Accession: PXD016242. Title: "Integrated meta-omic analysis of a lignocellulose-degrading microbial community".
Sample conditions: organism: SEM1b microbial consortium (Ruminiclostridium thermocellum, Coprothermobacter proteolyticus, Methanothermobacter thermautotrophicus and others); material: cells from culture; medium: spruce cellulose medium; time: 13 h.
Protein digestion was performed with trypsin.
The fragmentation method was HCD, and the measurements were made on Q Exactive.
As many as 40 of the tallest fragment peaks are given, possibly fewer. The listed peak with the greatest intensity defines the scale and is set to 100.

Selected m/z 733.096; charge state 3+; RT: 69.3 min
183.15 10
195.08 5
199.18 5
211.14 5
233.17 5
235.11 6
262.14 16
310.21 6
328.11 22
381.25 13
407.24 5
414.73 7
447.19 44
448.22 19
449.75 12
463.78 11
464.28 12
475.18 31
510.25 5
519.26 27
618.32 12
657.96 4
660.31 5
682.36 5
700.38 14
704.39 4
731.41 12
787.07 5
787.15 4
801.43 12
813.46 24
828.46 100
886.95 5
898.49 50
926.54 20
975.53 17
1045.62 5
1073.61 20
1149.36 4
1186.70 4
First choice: RFPDAILIFLLPPSLDELK (highly likely)
Mods: none
Molecular formula: C106H169N23O27
Theoretical neutral mass: 2196.2558 Da
Intensity explained: 34%
Precursor neutral mass: 2196.266 Da
Annotation: 898.49 = y8; 813.46 = b7; 926.54 = b8; 1073.61 = b9; 700.38 = b6; 449.75 = y8++; 801.43 = y7; 464.28 = b8++ iso1; 463.78 = b8++; 682.36 = b6-H2O; 1045.62 = a9; 407.24 = b7++; 510.25 = int PPSLD; 1186.70 = b10; 704.39 = y6